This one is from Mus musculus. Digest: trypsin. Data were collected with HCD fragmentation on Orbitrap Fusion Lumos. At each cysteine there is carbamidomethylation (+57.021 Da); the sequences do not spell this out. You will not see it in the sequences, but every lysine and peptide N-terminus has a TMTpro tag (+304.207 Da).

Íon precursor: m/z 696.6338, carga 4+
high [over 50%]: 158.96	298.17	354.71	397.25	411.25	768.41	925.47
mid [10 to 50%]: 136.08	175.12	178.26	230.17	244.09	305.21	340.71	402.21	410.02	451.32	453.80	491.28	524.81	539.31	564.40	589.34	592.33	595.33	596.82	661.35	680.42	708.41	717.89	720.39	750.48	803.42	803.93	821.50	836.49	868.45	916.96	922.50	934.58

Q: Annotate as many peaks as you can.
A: y(1) = 451.32 | y(2) = 564.40 | y(3) = 750.48 | y(8)(2+) = 836.49 | y(14)(3+) = 803.42 | b(2) = 491.28 | b(3) = 592.33 | b(4) = 720.39 | imm. Y = 136.08 | cleaved tag = 305.21

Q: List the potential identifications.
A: ADTQTYQPYNKDWIK (0.99)

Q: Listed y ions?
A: y1, y2, y3, y8 and y14.

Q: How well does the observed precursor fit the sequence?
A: A theoretical m/z of 696.6351 puts the error at -1.8 ppm.

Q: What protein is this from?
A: Enhancer of rudimentary homolog (Erh, P84089), residues 74 to 88.